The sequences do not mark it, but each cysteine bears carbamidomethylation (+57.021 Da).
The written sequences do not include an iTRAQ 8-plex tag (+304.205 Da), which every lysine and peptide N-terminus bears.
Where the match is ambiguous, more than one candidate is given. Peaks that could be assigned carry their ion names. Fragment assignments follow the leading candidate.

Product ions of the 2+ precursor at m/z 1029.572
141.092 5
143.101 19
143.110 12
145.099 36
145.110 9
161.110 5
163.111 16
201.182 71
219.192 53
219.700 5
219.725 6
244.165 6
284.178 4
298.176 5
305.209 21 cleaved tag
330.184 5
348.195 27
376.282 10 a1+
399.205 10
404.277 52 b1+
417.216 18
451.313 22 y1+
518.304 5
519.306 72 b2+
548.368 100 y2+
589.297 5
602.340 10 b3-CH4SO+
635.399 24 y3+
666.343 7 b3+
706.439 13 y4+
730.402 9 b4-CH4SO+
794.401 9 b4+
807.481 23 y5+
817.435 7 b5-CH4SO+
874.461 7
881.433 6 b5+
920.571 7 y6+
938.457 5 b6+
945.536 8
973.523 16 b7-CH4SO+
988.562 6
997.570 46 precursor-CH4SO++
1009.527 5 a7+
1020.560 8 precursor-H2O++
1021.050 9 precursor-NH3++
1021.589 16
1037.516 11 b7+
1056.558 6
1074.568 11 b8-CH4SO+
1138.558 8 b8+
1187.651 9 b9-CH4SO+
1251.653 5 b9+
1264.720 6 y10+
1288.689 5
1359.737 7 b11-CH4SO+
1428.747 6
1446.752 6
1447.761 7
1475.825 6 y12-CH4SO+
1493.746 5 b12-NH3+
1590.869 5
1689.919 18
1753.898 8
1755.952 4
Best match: VDM[+15.9949]QSGVTITASPK
Certainty: confident
Modifications: oxidation on M3; Calculated mass: 2057.1288 Da; Share of listed intensity explained: 56%; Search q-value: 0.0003; From protein: Large ribosomal subunit protein uL6 (C7M84_012388, A0A3R7M1R2); Location: 127-140; Measured neutral mass: 2057.129 Da; Order not shown by the fragments: none

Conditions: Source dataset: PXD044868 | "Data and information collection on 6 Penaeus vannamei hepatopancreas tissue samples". The origin of the sample is Penaeus vannamei. Sample details: material: hepatopancreas; treatment: white spot syndrome virus infection; time: 12 h post infection. Peptides were generated by digestion with trypsin. MS instrument: Q Exactive HF.